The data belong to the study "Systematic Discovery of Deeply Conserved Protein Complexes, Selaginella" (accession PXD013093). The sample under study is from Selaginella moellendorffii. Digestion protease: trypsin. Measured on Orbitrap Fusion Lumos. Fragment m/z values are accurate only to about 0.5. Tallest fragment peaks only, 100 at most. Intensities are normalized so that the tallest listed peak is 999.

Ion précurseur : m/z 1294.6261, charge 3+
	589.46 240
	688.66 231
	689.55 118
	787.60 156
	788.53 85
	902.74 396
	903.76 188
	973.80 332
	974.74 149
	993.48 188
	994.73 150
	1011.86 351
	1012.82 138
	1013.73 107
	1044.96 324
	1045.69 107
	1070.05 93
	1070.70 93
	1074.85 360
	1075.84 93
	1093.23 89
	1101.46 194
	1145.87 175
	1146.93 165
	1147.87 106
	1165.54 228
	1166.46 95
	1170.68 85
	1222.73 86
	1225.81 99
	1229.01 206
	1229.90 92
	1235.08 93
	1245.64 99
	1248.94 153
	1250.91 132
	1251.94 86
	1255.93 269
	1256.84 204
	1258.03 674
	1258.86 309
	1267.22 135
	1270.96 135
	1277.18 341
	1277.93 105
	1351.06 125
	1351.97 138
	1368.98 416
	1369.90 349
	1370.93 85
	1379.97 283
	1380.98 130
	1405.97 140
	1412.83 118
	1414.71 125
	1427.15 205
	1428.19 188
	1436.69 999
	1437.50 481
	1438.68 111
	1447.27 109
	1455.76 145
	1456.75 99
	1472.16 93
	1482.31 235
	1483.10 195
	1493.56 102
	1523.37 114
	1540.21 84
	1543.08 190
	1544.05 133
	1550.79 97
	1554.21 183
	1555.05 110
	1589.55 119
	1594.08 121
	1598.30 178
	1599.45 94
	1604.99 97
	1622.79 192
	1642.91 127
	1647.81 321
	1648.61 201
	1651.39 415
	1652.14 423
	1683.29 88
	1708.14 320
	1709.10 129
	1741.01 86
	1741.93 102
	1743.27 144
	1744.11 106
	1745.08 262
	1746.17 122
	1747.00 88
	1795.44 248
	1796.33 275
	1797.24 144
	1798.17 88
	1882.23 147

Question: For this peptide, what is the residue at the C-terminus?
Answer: The residue is arginine (R).

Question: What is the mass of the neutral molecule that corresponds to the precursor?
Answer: 3880.856 Da, i.e. (m/z − 1.00728) × 3.

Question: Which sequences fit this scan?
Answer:
- IGQVALGGSGGNPFLGQQLSQQSDYSM(ox)ATADVVDAEVR: very high

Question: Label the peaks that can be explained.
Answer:
ion	m/z
y5	589.46
y6	688.66
y7	787.60
y8	902.74
y9	973.80
y10	1074.85
y11	1145.87
y13	1379.97
y14	1543.08
y16	1745.08
y20++	1101.46
y23++	1258.03
y27++	1493.56
y30++	1594.08
y34++	1743.27
b12	1011.86
b14	1255.93
b15	1368.98
b20	1882.23
b22++	1070.05
b15-NH3	1351.97
y6 isotope	689.55
y7 isotope	788.53
y8 isotope	903.76
y9 isotope	974.74
b12 isotope	1012.82
y10 isotope	1075.84
b14 isotope	1256.84
b15 isotope	1369.90
y13 isotope	1380.98
y14 isotope	1544.05
y16 isotope	1746.17

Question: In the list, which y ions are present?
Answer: y5, y6, y7, y8, y9, y10, y11, y13, y14, y16, y20, y23, y27, y30 and y34.

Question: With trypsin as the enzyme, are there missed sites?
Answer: No missed cleavages.

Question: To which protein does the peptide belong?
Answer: AAA+ ATPase domain-containing protein (SELMODRAFT_139726, D8QR57), residues 538 to 575.

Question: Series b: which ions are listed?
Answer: b12, b14, b15, b20 and b22.